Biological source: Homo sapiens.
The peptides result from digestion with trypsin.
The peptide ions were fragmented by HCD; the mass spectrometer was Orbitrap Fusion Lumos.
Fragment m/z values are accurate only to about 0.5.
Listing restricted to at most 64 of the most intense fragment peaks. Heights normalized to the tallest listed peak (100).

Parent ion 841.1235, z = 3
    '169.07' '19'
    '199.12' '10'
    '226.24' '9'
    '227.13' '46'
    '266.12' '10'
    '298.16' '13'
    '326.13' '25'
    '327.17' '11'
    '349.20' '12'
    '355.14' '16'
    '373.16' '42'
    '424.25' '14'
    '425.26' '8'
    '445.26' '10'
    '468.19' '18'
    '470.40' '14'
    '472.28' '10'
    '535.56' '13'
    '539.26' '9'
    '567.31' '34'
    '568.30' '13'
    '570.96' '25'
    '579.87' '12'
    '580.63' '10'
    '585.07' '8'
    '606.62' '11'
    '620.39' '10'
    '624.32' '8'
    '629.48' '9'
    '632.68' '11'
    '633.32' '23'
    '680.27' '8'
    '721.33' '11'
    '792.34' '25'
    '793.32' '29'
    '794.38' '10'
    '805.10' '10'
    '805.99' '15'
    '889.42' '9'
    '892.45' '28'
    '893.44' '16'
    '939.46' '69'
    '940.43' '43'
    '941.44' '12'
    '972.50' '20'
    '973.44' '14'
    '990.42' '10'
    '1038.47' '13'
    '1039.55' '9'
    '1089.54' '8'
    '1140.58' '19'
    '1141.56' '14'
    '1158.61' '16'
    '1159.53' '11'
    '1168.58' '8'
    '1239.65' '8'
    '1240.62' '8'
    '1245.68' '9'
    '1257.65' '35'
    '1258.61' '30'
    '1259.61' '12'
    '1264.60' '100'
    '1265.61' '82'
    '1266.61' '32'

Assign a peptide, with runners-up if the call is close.
APPTKPEAPPATVPEVPQEIVPEK
ID confidence: high, 99%

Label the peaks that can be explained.
1264.60: y11
1265.61: y11 iso1
939.46: y8
940.43: y8 iso1
373.16: y3
1257.65: b13
567.31: y5-H2O
1258.61: b13 iso1
792.34: b8
570.96: b12-H2O^2+
1140.58: b12-H2O
169.07: b2
355.14: y3-H2O
1158.61: b12
1141.56: b12-H2O iso1
470.40: y8^2+
1038.47: y9
579.87: b12^2+
721.33: b7
1159.53: b12 iso1
472.28: y4
620.39: b13-H2O^2+
445.26: b9^2+
266.12: b3
629.48: b13^2+
889.42: b9
1239.65: b13-H2O

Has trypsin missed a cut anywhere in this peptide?
None present.

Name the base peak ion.
At m/z 1264.60 the ion is y11, which denotes the last 11 residues (PEVPQEIVPEK), charge 1+.

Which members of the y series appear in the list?
y3, y4, y8, y9 and y11.

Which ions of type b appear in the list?
b2, b3, b7, b8, b9, b12 and b13.